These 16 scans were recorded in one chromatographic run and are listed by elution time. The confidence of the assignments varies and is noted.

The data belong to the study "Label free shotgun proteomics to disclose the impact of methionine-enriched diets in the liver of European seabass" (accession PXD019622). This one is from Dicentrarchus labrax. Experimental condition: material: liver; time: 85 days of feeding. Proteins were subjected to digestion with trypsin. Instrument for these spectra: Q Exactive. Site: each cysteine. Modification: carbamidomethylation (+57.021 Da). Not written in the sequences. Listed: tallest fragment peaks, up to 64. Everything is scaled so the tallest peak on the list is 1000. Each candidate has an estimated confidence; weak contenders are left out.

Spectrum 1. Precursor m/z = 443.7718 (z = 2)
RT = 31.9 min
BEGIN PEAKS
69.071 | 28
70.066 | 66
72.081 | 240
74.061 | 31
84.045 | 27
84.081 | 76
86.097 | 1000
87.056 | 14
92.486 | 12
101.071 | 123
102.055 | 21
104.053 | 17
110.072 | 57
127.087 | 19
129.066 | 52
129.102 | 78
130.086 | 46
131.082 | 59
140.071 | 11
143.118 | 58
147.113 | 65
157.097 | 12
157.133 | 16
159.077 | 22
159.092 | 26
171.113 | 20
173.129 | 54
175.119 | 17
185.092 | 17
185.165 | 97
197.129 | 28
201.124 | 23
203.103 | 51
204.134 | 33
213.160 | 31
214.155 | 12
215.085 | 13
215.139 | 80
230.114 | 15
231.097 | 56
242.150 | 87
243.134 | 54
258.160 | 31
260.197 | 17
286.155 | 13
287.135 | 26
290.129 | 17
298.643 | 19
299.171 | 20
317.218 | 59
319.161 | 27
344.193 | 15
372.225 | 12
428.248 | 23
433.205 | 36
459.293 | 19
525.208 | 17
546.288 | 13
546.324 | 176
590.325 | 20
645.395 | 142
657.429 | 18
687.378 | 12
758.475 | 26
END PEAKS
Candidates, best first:
- GAIVTQGLK, probable, 85%
- anything else, outside chance, 15%
Order not fixed by the main ion series: G1-A2, T5-Q6
Fragment assignments: y1 = 147.113, y2 = 260.197, y3 = 317.218, y5 = 546.324, y6 = 645.395, y7 = 758.475, b2 = 129.066, b3 = 242.150, y1-H2O = 129.102, y1-NH3 = 130.086, y4-NH3 = 428.248, a2 = 101.071, a3 = 214.155, int. GL-CO = 143.118, int. GL = 171.113, int. VT-CO = 173.129, int. IV-CO = 185.165, int. VT = 201.124, int. IV = 213.160, int. TQ = 230.114, int. TQG = 287.135, int. QGL = 299.171, immonium V = 72.081, immonium T = 74.061, immonium Q-NH3 = 84.045, immonium K-NH3 = 84.081, immonium L/I = 86.097

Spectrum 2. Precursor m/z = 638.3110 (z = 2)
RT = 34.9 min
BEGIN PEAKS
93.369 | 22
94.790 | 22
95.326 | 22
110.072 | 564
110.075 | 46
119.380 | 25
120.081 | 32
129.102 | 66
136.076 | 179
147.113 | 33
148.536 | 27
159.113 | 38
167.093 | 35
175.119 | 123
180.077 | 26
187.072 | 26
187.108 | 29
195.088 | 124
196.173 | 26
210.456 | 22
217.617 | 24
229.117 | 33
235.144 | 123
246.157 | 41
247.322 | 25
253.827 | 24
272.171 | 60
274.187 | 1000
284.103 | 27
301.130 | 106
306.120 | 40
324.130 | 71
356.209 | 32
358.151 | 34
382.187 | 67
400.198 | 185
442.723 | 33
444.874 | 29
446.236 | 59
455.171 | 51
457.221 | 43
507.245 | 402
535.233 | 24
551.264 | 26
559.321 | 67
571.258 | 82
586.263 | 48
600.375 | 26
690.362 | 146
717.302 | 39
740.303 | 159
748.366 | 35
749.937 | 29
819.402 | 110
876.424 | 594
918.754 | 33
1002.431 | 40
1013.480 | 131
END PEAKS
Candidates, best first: unidentified

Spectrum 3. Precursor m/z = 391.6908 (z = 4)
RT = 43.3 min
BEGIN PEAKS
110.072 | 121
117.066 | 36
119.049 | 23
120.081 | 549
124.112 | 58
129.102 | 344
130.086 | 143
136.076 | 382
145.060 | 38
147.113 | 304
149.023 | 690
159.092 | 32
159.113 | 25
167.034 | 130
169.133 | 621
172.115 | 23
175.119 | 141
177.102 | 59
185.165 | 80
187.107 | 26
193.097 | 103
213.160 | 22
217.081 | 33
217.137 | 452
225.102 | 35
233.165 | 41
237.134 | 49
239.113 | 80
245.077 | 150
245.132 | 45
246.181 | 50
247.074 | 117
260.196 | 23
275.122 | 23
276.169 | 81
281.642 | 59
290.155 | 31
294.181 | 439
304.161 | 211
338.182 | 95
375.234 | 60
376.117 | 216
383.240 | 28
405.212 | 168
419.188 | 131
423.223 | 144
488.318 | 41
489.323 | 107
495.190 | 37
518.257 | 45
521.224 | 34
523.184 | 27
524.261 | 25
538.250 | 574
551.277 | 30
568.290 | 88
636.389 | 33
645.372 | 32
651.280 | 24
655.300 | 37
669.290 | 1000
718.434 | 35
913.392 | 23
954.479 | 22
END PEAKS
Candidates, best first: unassigned
Several fragments fit a peptide of similar m/z: THVWMVDER (3+), giving y1 = 175.119, b2 = 239.113, y2 = 304.161, b3 = 338.182, y3 = 419.188, y4 = 518.257, b4 = 524.261, b5 = 655.300

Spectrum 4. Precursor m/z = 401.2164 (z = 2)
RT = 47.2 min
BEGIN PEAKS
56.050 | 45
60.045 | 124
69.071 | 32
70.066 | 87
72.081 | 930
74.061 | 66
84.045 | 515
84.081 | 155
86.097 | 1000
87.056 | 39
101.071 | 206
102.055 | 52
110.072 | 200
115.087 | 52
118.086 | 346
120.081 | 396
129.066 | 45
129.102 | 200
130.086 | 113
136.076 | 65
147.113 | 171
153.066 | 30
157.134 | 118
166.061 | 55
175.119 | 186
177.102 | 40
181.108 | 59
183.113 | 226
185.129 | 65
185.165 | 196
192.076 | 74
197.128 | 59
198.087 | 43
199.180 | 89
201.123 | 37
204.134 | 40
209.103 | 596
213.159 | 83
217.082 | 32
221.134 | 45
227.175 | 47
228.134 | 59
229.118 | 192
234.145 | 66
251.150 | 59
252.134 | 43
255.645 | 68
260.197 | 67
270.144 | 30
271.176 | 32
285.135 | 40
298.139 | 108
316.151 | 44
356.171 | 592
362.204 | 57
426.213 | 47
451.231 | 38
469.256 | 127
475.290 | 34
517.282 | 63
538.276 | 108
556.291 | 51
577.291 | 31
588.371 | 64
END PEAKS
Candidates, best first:
- AHFLSQV, favoured, 65%
- anything else, outside chance, 35%
Fragment assignments: y1 = 118.086, b2 = 209.103, b3 = 356.171, b4 = 469.256, b5 = 556.291, y2-H2O = 228.134, y2-NH3 = 229.118, y3-NH3 = 316.151, b5-H2O = 538.276, a2 = 181.108, int. LS-H2O = 183.113, int. LS = 201.123, int. HF = 285.135, immonium S = 60.045, immonium V = 72.081, immonium Q-NH3 = 84.045, immonium L/I = 86.097, immonium Q = 101.071, immonium H = 110.072, immonium F = 120.081

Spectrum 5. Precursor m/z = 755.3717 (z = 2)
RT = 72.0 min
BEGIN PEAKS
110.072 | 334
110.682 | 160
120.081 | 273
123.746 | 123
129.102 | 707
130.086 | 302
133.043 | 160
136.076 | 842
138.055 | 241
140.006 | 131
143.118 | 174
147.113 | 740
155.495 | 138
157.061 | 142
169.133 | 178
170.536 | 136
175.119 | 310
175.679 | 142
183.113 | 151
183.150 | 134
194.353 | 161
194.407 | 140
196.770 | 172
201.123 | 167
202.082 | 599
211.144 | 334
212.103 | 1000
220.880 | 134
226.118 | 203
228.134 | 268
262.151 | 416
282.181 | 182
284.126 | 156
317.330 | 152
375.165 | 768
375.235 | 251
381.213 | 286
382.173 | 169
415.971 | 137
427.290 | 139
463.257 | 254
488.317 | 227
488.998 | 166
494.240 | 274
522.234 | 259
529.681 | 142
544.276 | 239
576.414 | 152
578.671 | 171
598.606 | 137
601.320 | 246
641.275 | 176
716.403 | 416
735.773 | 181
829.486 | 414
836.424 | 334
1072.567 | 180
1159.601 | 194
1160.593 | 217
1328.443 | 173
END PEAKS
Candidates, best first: none found

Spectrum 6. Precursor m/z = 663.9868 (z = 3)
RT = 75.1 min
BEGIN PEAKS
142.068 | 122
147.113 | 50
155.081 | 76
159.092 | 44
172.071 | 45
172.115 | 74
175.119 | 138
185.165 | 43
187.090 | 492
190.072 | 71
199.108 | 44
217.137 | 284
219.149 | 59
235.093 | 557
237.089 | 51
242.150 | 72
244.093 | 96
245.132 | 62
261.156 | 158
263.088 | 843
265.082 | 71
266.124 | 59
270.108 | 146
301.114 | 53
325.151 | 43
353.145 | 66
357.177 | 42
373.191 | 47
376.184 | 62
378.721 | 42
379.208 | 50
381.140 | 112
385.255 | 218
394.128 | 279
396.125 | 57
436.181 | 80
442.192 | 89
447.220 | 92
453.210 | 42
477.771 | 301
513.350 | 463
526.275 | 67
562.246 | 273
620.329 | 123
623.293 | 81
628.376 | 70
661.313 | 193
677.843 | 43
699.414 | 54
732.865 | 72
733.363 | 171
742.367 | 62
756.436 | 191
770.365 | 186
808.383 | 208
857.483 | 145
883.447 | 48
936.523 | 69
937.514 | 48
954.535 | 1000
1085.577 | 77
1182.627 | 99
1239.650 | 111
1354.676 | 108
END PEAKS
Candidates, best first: not identified

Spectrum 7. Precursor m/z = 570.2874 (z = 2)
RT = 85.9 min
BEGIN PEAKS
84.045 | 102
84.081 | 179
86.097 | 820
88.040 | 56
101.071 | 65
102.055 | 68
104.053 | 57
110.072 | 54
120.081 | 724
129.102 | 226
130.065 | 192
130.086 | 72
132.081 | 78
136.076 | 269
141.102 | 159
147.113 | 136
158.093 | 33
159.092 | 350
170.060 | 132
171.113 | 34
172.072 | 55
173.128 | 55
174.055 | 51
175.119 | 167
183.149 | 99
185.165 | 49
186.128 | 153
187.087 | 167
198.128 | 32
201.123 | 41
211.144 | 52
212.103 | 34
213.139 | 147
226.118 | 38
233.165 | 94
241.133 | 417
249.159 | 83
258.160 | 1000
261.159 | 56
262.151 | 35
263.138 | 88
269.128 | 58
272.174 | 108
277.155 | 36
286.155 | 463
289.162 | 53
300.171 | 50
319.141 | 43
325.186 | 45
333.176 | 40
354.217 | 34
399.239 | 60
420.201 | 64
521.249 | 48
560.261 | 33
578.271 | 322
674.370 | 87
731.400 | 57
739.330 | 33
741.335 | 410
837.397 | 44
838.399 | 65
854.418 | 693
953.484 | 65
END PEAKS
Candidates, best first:
- WVISFSSEGK, outside chance, 35%
- WVSIFSSEGK, outside chance, 10%
- anything else, uncertain, 55%
Two adjacent residues could be the other way round.
Fragment assignments (best match): y1 = 147.113, y3 = 333.176, y4 = 420.201, y7 = 741.335, y8 = 854.418, y9 = 953.484, b2 = 286.155, b3 = 399.239, y1-H2O = 129.102, y1-NH3 = 130.086, y6-NH3^2 = 319.141, y8-NH3 = 837.397, a2 = 258.160, int. IS-CO = 173.128, int. IS = 201.123, immonium E-H2O = 84.045, immonium K-NH3 = 84.081, immonium L/I = 86.097, immonium E = 102.055, immonium F = 120.081, immonium W = 159.092

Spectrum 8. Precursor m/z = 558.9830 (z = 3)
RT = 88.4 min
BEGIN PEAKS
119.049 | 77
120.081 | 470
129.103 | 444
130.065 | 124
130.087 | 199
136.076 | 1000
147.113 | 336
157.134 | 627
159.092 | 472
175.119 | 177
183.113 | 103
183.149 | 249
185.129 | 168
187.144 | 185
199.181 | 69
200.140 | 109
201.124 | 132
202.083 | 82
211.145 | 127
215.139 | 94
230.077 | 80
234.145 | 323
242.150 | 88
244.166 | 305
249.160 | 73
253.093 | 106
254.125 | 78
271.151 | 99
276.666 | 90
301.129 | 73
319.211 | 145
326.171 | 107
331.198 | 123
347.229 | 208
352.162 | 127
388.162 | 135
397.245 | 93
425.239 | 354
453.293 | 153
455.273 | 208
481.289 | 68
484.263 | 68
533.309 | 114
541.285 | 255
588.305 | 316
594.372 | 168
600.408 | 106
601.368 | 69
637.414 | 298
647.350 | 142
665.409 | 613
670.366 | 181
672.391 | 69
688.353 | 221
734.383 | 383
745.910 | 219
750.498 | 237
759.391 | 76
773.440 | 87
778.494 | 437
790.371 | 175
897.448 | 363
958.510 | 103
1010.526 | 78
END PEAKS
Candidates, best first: not identified

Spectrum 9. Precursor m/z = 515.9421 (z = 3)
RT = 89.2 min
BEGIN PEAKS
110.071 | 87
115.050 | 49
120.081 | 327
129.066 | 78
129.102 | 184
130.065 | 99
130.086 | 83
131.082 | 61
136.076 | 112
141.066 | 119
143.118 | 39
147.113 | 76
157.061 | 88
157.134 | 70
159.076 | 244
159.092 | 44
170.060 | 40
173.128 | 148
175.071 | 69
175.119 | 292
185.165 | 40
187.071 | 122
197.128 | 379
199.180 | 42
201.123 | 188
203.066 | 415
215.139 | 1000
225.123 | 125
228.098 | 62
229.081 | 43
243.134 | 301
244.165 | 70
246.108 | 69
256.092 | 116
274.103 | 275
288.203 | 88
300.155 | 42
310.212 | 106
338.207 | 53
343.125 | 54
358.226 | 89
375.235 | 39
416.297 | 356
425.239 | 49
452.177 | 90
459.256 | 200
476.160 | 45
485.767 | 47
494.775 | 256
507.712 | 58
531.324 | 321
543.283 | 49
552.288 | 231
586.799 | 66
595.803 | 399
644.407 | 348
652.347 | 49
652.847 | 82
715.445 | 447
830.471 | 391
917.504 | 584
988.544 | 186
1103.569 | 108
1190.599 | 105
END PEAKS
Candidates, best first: no confident match

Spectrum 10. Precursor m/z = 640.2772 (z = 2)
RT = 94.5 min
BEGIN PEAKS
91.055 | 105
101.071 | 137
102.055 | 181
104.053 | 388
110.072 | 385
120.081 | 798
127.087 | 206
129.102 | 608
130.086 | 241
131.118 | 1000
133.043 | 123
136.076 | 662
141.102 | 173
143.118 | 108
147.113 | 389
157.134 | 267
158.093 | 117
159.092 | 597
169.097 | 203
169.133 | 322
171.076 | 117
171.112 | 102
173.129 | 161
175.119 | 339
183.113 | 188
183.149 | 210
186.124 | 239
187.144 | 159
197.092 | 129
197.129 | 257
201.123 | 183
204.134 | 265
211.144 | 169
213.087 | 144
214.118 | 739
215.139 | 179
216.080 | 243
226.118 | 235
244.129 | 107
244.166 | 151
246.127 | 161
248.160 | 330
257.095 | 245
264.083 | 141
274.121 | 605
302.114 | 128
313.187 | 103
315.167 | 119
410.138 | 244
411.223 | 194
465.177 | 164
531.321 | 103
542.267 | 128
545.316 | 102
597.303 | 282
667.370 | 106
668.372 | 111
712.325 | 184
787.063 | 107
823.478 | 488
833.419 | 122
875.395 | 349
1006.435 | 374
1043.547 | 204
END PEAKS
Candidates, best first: no reliable match

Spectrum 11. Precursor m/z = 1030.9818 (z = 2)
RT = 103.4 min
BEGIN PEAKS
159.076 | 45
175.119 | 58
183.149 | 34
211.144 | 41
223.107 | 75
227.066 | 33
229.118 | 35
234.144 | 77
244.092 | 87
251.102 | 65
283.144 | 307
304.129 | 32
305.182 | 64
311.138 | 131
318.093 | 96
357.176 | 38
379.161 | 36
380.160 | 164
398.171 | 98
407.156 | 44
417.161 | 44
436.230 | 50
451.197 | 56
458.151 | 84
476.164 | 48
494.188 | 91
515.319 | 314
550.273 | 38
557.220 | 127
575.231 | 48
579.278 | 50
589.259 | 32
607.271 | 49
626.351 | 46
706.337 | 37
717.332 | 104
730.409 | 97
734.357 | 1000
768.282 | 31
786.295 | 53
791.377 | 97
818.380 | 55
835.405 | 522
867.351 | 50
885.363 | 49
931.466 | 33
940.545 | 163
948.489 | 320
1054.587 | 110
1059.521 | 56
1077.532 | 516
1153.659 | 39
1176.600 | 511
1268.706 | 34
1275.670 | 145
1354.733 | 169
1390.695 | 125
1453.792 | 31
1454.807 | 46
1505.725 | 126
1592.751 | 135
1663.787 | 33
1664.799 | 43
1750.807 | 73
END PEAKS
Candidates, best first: none found

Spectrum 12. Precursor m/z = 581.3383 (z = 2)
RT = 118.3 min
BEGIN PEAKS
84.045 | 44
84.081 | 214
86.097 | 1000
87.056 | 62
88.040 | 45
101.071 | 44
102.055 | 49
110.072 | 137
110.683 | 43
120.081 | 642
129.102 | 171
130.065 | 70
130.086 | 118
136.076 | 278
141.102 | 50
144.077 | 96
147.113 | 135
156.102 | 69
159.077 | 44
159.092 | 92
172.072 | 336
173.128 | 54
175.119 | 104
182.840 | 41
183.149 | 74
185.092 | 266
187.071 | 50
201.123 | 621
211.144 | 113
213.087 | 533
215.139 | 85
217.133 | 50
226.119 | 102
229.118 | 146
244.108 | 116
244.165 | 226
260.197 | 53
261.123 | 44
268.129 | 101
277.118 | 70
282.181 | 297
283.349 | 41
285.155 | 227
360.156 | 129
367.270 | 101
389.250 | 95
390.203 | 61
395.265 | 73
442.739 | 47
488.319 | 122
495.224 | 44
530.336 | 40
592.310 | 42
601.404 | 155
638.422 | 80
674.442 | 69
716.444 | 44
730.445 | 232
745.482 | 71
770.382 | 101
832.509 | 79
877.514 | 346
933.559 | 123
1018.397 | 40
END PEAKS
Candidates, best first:
- NGLFELVITR, probable, 90%
Order not fixed by the main ion series: N1-G2, I8-T9
Fragment assignments: y1 = 175.119, y3 = 389.250, y4 = 488.319, y5 = 601.404, y6 = 730.445, y7 = 877.514, b2 = 172.072, b3 = 285.155, b3-NH3 = 268.129, a1 = 87.056, a2 = 144.077, int. LFE = 390.203, immonium E-H2O = 84.045, immonium L/I = 86.097, immonium E = 102.055, immonium F = 120.081

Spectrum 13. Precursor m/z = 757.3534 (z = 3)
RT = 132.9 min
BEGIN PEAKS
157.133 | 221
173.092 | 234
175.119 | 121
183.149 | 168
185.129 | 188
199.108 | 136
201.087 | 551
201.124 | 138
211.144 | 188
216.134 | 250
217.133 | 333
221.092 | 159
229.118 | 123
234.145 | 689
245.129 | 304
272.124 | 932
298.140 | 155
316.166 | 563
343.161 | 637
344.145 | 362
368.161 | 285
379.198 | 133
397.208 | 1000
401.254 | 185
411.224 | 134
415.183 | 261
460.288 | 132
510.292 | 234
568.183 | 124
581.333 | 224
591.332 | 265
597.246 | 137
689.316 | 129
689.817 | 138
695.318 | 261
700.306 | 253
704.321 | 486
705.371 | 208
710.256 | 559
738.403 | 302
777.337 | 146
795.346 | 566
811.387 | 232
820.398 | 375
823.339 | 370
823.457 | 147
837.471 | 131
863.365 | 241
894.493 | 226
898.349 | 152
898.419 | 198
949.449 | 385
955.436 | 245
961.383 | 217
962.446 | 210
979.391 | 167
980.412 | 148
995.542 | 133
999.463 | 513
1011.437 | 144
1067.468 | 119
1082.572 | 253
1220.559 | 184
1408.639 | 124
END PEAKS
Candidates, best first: no peptide assigned
Several fragments fit a peptide of similar m/z: WGEAGAQYVVESTGVFTTIEK (3+), giving y5 = 591.332, b7 = 700.306, y6 = 738.403, y7 = 837.471, b8 = 863.365, y8 = 894.493, y9 = 995.542, y10 = 1082.572

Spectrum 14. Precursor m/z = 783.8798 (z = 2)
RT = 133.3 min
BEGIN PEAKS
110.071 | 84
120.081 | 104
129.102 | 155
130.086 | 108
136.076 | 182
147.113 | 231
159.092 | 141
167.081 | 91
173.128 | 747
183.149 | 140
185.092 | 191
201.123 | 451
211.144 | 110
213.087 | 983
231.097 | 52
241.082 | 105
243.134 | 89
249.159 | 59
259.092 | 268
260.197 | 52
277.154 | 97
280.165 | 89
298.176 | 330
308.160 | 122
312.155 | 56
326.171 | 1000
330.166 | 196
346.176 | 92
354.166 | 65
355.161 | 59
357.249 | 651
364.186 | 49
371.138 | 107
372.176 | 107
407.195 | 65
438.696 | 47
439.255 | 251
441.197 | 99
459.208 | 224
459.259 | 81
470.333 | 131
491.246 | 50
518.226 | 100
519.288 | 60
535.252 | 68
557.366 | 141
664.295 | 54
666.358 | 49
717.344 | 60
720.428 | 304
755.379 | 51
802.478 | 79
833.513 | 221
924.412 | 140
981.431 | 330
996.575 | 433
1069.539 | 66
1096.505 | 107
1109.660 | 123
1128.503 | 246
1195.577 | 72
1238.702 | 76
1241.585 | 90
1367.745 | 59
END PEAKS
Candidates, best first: not identified

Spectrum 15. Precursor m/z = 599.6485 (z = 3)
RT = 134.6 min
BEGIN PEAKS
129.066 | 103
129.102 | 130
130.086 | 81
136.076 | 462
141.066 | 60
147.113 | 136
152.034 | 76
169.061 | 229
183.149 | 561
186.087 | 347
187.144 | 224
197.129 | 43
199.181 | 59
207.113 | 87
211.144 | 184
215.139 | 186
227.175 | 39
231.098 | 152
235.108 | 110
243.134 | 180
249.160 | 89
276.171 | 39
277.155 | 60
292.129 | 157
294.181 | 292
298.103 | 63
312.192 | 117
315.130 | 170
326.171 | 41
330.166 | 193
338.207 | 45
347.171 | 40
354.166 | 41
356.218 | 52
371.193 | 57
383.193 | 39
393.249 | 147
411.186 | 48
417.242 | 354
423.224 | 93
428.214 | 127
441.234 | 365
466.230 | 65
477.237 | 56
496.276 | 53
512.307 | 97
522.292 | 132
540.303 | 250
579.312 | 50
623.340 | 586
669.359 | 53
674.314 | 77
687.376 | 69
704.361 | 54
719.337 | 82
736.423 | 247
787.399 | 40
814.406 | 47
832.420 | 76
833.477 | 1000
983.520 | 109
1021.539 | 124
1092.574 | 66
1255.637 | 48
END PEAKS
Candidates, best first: no reliable match

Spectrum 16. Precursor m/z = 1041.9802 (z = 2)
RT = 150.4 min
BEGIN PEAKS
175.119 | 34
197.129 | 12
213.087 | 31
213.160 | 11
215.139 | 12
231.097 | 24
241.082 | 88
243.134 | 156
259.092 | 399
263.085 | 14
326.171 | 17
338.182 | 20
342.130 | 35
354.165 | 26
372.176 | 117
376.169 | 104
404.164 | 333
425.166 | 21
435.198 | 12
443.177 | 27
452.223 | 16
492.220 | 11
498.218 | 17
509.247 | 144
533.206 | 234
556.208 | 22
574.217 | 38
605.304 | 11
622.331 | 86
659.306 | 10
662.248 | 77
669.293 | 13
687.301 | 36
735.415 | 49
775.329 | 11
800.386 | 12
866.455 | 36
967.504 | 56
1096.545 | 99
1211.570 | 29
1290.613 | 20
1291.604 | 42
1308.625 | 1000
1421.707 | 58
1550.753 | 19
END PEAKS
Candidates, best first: unidentified